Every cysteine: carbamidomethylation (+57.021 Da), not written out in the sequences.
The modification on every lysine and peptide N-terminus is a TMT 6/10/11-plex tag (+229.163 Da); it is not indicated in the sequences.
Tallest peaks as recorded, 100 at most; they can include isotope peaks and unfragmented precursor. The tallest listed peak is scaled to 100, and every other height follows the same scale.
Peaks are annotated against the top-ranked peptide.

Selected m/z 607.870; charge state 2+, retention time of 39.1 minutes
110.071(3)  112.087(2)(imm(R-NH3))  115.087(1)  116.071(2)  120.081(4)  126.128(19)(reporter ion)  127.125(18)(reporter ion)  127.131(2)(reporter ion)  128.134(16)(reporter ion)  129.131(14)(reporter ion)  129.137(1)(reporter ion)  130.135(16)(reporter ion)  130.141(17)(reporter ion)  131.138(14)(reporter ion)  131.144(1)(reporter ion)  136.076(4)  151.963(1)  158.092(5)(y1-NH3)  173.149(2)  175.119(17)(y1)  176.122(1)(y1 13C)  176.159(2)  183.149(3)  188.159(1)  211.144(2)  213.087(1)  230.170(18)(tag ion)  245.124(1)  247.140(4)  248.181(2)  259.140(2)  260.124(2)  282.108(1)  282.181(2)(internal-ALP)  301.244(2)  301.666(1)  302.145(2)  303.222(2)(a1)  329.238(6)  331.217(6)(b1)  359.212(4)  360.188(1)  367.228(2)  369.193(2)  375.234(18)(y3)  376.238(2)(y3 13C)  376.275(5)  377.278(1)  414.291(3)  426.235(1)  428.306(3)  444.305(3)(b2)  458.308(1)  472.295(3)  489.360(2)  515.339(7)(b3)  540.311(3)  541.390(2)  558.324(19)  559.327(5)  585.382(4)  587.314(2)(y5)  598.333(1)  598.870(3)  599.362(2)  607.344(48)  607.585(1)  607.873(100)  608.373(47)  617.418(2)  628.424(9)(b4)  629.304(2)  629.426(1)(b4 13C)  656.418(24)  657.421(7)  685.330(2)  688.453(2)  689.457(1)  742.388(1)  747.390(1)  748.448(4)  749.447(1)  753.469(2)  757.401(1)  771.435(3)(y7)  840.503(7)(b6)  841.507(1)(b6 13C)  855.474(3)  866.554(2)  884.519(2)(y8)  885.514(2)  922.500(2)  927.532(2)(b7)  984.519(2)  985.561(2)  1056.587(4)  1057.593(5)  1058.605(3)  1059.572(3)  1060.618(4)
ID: TLALPDSLR
Confidence in the match: confident, 99%
Chemical formula: C51[13C]4H96N13[15N]O16
Monoisotopic mass: 1213.7233 Da
Explained intensity: 37%
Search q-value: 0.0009
Neutral mass: 1213.725 Da
Termini: one end was not made by the enzyme
Residues the ladder does not order: P5-D6

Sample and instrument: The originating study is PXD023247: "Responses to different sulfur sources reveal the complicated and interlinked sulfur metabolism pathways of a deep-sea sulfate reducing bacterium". Taxon: Oceanidesulfovibrio marinus. Sample conditions: run type: fraction series; strain: CS1; material: cells. Digestion of the proteins employed trypsin. Recorded with HCD fragmentation (instrument: Q Exactive Plus).